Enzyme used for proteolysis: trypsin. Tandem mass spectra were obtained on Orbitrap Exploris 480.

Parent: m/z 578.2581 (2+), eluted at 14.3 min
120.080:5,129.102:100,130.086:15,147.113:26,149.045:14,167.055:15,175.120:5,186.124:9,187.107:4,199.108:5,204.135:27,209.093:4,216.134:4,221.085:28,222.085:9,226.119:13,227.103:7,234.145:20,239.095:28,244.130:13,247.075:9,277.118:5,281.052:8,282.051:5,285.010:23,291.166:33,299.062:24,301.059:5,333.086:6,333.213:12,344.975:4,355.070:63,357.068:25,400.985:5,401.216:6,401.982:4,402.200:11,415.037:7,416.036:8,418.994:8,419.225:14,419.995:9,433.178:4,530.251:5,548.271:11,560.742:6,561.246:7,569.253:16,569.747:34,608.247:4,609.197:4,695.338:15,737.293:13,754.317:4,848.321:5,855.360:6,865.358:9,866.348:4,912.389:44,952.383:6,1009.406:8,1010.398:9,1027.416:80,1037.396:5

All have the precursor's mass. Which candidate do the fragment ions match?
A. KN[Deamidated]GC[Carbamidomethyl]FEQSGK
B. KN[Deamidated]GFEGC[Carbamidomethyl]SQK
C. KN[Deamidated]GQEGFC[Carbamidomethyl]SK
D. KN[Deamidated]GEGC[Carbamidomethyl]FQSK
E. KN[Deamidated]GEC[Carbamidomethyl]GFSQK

Option A.

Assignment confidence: 99%
Annotation: {"120.08": "imm(F)", "129.10": "y1-H2O", "130.09": "y1-NH3", "147.11": "y1", "186.12": "y2-H2O", "187.11": "y2-NH3", "204.14": "y2", "216.13": "a2", "226.12": "b2-H2O", "227.10": "b2-NH3", "244.13": "b2", "277.12": "internal-FE", "291.17": "y3", "333.09": "internal-N[Deamidated]GC[Carbamidomethyl]", "401.22": "y4-H2O", "402.20": "y4-NH3", "419.23": "y4", "433.18": "b7^2", "548.27": "y5", "569.25": "prec-H2O^2", "569.75": "prec-NH3^2", "608.25": "b5", "695.34": "y6", "737.29": "b6", "848.32": "b7-NH3", "855.36": "y7", "865.36": "b7", "912.39": "y8", "952.38": "b8", "1009.41": "b9", "1010.40": "y9-NH3", "1027.42": "y9"}